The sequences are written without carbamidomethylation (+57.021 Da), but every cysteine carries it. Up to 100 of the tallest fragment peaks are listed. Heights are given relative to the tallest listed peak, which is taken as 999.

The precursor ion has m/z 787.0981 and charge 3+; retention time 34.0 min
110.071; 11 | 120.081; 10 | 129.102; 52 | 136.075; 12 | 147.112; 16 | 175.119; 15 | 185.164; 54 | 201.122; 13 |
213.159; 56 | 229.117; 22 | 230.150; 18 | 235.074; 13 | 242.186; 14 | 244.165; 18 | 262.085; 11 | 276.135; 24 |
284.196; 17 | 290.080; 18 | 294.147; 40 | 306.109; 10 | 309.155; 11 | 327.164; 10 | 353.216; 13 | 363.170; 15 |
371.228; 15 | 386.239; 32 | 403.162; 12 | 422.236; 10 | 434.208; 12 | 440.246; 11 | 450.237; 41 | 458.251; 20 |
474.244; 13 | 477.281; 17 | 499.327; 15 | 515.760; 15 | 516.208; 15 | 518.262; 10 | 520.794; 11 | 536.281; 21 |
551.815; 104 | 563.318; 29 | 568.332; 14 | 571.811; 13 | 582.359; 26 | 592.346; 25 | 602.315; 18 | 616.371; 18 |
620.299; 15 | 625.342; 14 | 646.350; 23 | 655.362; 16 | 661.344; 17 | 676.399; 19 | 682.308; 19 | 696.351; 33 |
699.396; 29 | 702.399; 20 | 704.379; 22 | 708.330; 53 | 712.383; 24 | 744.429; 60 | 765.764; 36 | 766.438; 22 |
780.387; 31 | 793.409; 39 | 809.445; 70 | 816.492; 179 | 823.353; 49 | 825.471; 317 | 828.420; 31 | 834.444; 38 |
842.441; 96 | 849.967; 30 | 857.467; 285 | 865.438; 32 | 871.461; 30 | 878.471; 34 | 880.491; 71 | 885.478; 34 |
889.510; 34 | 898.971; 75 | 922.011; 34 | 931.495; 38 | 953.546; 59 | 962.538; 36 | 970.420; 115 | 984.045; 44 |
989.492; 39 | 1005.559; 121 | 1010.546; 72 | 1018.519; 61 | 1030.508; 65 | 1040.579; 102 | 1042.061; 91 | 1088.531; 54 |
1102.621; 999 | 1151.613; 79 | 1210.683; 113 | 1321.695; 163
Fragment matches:
147.112: y1
294.147: y2
450.237: y4
563.318: y5
676.399: y6
880.491: y8
857.467: y17(2+)
213.159: b2
284.196: b3
371.228: b4
518.262: b5
646.350: b6
871.461: b9
571.811: b12(2+)
842.441: b17(2+)
984.045: b20(2+)
129.102: y1-18
230.150: y2-64
276.135: y2-18
386.239: y4-64
816.492: y8-64
953.546: y9-64
1040.579: y10-64
1210.683: y12-64
825.471: y17-64(2+)
353.216: b4-18
582.359: b6-64
185.164: a2
765.764: prec-64(3+)
110.071: immonium H
120.081: immonium F
Best candidate: VLASM[Oxidation]KPGATLGLSHGFLLGVM[Oxidation]K
Est. probability: 0.99
Formula: C106H179N27O29S2; Calculated monoisotopic mass: 2358.2803 Da; Error: -3.3 ppm; Matched intensity: 36%; Bonds covered: 14 of 22; Neutral mass: 2358.272 Da

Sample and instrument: Species sampled: Polytomella sp. SAG 198.80. Sample details: strain: SAG 198.80; material: cells; medium: HBP medium with butyrate (1 gC/L); time: exponential growth phase. Proteolytic enzyme: trypsin. Acquired on Q Exactive HF.